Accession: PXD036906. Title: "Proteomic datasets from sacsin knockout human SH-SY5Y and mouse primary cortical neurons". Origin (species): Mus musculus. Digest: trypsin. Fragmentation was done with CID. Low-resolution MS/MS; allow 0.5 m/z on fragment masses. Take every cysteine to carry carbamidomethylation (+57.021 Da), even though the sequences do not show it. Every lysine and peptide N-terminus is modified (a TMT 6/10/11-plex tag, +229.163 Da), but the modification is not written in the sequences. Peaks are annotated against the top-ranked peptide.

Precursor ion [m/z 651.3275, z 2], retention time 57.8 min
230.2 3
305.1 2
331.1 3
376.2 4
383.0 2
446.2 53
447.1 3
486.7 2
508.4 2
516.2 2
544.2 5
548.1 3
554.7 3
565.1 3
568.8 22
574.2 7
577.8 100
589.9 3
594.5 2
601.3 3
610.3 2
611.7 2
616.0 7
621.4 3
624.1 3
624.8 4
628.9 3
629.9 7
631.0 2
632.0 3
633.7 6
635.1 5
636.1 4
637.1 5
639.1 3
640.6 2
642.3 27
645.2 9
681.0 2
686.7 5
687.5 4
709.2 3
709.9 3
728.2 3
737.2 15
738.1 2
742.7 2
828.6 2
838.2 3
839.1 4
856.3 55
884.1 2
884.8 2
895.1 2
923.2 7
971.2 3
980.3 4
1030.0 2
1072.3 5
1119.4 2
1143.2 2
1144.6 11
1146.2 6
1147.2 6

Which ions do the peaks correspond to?
305.1,y2-NH3
331.1,b1
446.2,b2
447.1,b2 13C
548.1,y4-NH3
565.1,y4
568.8,b7²⁺
574.2,b3
642.3,precursor-H2O²⁺
728.2,y5
737.2,b4
738.1,b4 13C
856.3,y6
923.2,b5
980.3,b6
1119.4,b7-NH3

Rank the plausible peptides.
TDQYWGRF
How sure: confident
Other candidates: none